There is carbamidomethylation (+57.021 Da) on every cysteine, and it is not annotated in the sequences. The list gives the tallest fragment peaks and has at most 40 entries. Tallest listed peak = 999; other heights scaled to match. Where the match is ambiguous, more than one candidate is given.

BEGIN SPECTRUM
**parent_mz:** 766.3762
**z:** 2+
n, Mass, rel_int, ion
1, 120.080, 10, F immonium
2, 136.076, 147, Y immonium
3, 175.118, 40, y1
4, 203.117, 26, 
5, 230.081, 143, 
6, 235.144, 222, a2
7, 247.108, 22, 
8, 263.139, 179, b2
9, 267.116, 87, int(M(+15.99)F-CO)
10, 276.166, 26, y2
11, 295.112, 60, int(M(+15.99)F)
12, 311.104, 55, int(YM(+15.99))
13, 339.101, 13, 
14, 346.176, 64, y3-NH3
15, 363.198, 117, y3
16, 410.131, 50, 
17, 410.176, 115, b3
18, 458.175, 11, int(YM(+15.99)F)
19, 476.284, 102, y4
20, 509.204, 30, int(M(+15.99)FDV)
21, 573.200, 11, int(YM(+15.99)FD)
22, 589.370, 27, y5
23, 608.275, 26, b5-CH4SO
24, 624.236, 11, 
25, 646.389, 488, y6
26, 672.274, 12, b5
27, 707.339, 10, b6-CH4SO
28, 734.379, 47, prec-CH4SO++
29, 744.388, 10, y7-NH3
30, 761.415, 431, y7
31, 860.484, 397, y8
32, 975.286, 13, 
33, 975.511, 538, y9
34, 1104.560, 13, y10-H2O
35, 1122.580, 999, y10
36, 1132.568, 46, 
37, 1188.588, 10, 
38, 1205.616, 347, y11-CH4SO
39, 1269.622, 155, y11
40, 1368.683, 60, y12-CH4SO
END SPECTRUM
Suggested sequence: VYM(+15.99)FDVDGLLSTR (confident, 99%)
Elemental formula: C68H106N16O22S
Monoisotopic mass: 1530.7388 Da
Bonds covered: 11 of 12
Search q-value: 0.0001
Measured neutral mass: 1530.738 Da

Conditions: The study covers Spodoptera frugiperda and Trichoplusia ni. Conditions of this sample: strain: High Five; material: cells; extract: tryptic peptides, high pH reversed-phase prefractionated; method: MaxQuant Andromeda peak list, HCD FTMS. Enzyme: trypsin. Peaks come from MaxQuant's processed lists, in which most multiply charged fragments are given as 1+.